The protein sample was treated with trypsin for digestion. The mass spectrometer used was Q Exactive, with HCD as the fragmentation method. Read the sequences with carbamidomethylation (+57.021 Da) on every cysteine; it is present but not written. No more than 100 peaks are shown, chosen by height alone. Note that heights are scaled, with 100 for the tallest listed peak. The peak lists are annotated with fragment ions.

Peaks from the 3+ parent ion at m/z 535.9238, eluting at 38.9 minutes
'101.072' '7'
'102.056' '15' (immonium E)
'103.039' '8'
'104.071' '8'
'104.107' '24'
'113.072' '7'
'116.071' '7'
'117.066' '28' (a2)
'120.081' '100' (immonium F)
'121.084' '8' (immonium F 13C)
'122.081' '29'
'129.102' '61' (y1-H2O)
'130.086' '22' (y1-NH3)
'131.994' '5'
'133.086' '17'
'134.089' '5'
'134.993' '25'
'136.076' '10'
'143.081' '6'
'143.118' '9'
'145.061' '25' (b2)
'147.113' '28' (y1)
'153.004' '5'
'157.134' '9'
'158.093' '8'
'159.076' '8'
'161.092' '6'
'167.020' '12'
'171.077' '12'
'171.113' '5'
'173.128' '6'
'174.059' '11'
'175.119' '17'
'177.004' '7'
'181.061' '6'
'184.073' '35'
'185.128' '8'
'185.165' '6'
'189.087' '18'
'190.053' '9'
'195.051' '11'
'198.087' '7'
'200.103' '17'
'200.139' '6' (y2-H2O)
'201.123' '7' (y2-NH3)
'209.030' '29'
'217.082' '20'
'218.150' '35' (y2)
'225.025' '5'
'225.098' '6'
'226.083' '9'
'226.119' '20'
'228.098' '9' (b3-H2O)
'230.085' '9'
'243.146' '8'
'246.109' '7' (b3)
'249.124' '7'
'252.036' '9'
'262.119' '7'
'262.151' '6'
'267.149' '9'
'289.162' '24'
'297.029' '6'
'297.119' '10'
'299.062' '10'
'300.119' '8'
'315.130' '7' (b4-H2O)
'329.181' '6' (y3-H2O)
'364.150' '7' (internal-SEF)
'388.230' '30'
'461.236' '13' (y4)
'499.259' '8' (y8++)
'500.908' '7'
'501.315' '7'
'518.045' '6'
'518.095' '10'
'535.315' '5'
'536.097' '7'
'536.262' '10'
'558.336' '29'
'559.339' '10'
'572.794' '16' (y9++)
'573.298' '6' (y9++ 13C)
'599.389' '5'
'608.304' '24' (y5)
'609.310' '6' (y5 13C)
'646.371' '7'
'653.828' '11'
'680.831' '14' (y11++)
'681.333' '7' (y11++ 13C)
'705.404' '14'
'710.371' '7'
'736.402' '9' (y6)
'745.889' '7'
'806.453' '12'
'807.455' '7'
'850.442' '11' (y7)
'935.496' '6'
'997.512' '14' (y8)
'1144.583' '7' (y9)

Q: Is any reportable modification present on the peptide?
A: No.

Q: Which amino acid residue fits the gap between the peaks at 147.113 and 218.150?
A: The spacing of 71.037 matches alanine (A), whose residue mass is 71.037.

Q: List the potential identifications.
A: SGTSEFFNKFNEAK (almost certain)

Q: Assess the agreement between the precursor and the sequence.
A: Computed m/z 535.9230, giving +1.5 ppm error.

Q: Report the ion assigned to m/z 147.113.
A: m/z 147.113 corresponds to y1, i.e. the last residue (K), charge 1+.

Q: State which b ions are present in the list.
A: b2 and b3.